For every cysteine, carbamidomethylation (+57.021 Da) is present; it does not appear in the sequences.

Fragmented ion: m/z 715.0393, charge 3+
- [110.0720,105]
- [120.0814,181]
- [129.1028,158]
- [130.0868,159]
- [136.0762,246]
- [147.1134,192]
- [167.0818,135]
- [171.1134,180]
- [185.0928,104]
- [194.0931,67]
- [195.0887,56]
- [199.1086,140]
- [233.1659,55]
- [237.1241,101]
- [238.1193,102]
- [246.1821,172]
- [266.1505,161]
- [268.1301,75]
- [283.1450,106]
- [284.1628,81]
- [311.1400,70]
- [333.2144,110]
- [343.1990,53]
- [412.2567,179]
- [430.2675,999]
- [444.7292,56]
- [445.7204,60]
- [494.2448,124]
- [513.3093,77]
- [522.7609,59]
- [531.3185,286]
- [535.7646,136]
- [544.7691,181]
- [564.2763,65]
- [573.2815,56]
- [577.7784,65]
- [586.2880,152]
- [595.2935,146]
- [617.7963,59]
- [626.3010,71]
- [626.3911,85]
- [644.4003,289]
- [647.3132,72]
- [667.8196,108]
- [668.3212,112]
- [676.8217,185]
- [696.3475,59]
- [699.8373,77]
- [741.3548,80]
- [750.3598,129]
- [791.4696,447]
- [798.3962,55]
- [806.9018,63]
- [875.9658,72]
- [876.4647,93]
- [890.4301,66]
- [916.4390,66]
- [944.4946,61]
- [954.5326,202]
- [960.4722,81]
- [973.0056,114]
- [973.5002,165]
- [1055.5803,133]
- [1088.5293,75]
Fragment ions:
* 147.1134 = y1+
* 246.1821 = y2+
* 333.2144 = y3+
* 430.2675 = y4+
* 531.3185 = y5+
* 644.4003 = y6+
* 791.4696 = y7+
* 954.5326 = y8+
* 1055.5803 = y9+
* 875.9658 = y14++
* 944.4946 = y15++
* 973.0056 = y16++
* 199.1086 = b2+
* 960.4722 = b8+
* 1088.5293 = b9+
* 544.7691 = b9++
* 595.2935 = b10++
* 676.8217 = b11++
* 750.3598 = b12++
* 806.9018 = b13++
* 129.1028 = y1-H2O+
* 130.0868 = y1-NH3+
* 412.2567 = y4-H2O+
* 513.3093 = y5-H2O+
* 626.3911 = y6-H2O+
* 238.1193 = b3-H2O+
* 535.7646 = b9-H2O++
* 586.2880 = b10-H2O++
* 667.8196 = b11-H2O++
* 741.3548 = b12-H2O++
* 798.3962 = b13-NH3++
* 171.1134 = a2+
* 167.0818 = int. PS-H2O
* 185.0928 = int. PS
* 195.0887 = int. GH
* 266.1505 = int. PSV-H2O
* 283.1450 = int. YF-CO
* 284.1628 = int. PSV
* 311.1400 = int. YF
* 110.0720 = Imm-H
* 120.0814 = Imm-F
* 136.0762 = Imm-Y
* 668.3212 = b11-H2O++ M+1
* 876.4647 = y14++ M+1
* 973.5002 = y16++ M+1
Sequence: TPGHTRYFQTYFLTPSVK 0.99
Formula: C101H147N25O27; Precursor mass error: +2.9 ppm; Share of listed intensity explained: 85%; Bonds covered: 13 of 17; Source protein: Guanine nucleotide-binding protein-like 1 (GNL1, P36915); Residues: 391-408

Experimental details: Organism: Homo sapiens. Digestion enzyme: trypsin. Ions fragmented via HCD.